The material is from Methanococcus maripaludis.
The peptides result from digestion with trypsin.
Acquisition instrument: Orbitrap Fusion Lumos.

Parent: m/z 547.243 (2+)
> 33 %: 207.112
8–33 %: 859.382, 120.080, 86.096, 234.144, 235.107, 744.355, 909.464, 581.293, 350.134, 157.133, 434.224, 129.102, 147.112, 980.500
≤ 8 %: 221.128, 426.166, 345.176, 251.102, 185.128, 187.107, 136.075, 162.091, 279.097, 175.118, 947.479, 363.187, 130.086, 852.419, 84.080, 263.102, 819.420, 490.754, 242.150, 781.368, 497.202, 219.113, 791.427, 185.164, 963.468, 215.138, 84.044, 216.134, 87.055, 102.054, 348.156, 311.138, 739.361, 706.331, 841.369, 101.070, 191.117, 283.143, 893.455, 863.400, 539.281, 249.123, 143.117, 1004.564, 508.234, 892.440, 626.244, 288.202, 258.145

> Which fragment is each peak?
147.112 -> y1 +K; 234.144 -> y2 +S; 363.187 -> y3 +E; 434.224 -> y4 +A; 581.293 -> y5 +F; 744.355 -> y6 +Y; 859.382 -> y7 +D; 235.107 -> b2 +SF; 350.134 -> b3 +D; 129.102 -> y1-18; 130.086 -> y1-17; 216.134 -> y2-18; 345.176 -> y3-18; 841.369 -> y7-18; 207.112 -> a2; 191.117 -> FA-28 internal; 219.113 -> FA internal; 251.102 -> DY-28 internal; 263.102 -> FD internal; 279.097 -> DY internal; 283.143 -> YF-28 internal; 311.138 -> YF internal; 348.156 -> FAE internal; 426.166 -> FDY internal; 497.202 -> DYFA internal; 84.044 -> imm. E-18; 84.080 -> imm. K-17; 102.054 -> imm. E; 120.080 -> imm. F; 136.075 -> imm. Y

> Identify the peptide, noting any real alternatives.
SFDYFAESK
Posterior probability: 99%

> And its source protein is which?
histidine kinase (HNP85_000828, A0A8T4H5X0), residues 479 to 487 (not unique: other genes encoding it, 7).